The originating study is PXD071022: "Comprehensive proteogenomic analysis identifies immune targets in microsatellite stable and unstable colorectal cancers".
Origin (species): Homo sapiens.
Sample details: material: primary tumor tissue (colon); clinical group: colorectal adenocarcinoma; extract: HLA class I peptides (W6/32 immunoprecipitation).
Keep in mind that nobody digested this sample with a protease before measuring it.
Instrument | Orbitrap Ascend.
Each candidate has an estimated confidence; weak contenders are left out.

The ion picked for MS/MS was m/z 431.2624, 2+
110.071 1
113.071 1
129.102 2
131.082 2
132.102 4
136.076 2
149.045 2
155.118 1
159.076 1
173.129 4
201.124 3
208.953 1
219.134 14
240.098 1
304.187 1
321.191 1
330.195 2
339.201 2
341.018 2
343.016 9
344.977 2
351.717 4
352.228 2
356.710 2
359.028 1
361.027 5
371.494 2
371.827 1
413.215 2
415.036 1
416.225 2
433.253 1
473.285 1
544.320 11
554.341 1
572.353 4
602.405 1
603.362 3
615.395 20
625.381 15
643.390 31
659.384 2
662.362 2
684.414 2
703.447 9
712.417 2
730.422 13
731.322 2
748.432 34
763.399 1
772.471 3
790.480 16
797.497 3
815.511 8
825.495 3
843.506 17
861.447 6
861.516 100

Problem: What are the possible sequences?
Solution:
- ASTRKVSL | high

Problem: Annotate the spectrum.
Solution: y1 = 132.102 | y2 = 219.134 | y5 = 602.405 | y6 = 703.447 | y6(2+) = 352.228 | y7 = 790.480 | b2 = 159.076 | b4 = 416.225 | b5 = 544.320 | b6 = 643.390 | b7 = 730.422 | y2-18 = 201.124 | y7-18 = 772.471 | b6-18 = 625.381 | b7-18 = 712.417 | b7-18(2+) = 356.710 | a2 = 131.082 | a6 = 615.395 | parent = 861.516 | int(STRK) = 473.285

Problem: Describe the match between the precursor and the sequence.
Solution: The theoretical value, m/z 431.2613, yields a relative error of +2.6 ppm.

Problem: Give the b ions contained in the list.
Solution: b2, b4, b5, b6 and b7.